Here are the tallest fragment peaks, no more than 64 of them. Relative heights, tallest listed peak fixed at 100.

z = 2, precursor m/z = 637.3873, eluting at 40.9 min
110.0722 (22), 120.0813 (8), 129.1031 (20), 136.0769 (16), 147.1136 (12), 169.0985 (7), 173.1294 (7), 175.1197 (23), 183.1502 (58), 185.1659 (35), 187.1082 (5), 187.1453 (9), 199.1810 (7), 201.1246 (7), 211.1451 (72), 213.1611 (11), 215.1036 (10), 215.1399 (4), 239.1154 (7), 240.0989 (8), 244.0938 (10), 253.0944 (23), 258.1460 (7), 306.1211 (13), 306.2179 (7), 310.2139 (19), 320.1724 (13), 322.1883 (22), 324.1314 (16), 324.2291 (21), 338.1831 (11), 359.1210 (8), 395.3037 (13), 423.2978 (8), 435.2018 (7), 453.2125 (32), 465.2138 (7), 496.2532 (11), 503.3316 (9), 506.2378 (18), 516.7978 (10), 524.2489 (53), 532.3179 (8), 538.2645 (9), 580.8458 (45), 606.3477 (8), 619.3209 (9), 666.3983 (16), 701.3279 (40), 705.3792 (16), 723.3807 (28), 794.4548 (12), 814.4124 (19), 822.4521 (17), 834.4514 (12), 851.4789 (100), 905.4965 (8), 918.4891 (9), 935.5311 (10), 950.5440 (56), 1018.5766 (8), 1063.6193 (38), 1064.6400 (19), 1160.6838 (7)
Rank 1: LPLVGQYSLRK
Confidence: confident
Alternative assignments: none found
Modified residues: none; Chemical formula: C59H100N16O15; Calculated mass: 1272.7554 Da; Mass error: +3.6 ppm; Matched intensity: 48%; Cleavages seen: 8 of 10; From protein: Cyclin-dependent kinase 10 (CDK10, Q15131); Organism: Homo sapiens; Observed mass: 1272.760 Da
Identified fragments:
147.1136,y_1 +K
503.3316,y_4 +SLR
666.3983,y_5 +Y
794.4548,y_6 +Q
851.4789,y_7 +G
950.5440,y_8 +V
532.3179,y_9++ +L
1160.6838,y_10 +P
580.8458,y_10++
211.1451,b_2 +LP
324.2291,b_3 +L
423.2978,b_4 +V
129.1031,y_1-H2O
834.4514,y_7-NH3
306.2179,b_3-H2O
183.1502,a_2
395.3037,a_4
173.1294,internal SL-CO
185.1659,internal LV-CO
201.1246,internal SL
213.1611,internal LV
310.2139,internal PLV
136.0769,Y immonium

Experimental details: Sample from Homo sapiens. Digested with trypsin. Fragmentation | HCD.